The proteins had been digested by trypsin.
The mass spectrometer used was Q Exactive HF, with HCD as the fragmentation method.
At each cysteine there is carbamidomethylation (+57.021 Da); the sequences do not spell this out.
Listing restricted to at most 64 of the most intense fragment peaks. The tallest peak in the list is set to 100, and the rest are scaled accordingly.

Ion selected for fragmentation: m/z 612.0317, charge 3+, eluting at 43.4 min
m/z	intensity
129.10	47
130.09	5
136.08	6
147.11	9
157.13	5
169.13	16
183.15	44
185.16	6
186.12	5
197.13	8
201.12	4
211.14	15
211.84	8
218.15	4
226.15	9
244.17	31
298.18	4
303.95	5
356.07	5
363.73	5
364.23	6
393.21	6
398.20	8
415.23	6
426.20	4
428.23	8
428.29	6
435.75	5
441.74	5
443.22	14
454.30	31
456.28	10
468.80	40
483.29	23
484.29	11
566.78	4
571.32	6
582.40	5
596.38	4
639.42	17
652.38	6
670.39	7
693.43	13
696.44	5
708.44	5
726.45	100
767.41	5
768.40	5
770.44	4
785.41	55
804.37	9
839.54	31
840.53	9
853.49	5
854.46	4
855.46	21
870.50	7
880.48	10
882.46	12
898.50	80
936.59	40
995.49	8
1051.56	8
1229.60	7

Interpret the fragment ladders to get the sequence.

At charge 3+, a precursor m/z of 612.0317 gives a neutral mass of 1833.073 Da.

y series | from C-terminus | start H2O + H+ (19.018):
y1 147.11: +128.09 = K
y2 244.17: +97.06 = P
y4 454.30: +210.13 = a gap, perhaps L/I + P
y5 582.40: +128.10 = K
y6 639.42: +57.02 = G
y7 726.45: +87.03 = S
y8 839.54: +113.09 = L/I
y9 936.59: +97.05 = P
Remaining mass between the last y ion and MH+: 897.49 = an open gap

Take a proton (1.007) as the start and read the b series from the N-terminus:
b 443.22: +442.21 = an open gap
b 571.32: +128.10 = K
b 670.39: +99.07 = V
b 785.41: +115.02 = D
b 898.50: +113.09 = L/I

Partial sequence: <442.21>KVDLPLSGK<210.13>PK. Mass does not tell L from I, so L stands for either.

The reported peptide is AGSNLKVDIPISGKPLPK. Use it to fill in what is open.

AGSNL accounts for the 442.21 gap (calc. 442.218).
PL accounts for the 210.13 gap (calc. 210.137).
The peptide's calculated mass is 1833.072 Da.

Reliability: 0.99
Peaks accounted for: [(129.10, "y1-H2O"), (130.09, "y1-NH3"), (147.11, "y1"), (183.15, "int. IP-CO"), (186.12, "int. GK"), (201.12, "int. IS"), (211.14, "int. IP"), (226.15, "y2-H2O"), (244.17, "y2"), (298.18, "int. PIS"), (363.73, "y7 2+"), (393.21, "b8 2+"), (415.23, "a5"), (426.20, "b5-NH3"), (443.22, "b5"), (454.30, "y4"), (456.28, "int. LKVD"), (468.80, "y9 2+"), (483.29, "int. PISGK"), (571.32, "b6"), (582.40, "y5"), (639.42, "y6"), (652.38, "b7-H2O"), (670.39, "b7"), (696.44, "y13 2+"), (708.44, "y7-H2O"), (726.45, "y7"), (767.41, "b8-H2O"), (785.41, "b8"), (839.54, "y8"), (870.50, "a9"), (880.48, "b9-H2O"), (898.50, "b9"), (936.59, "y9")]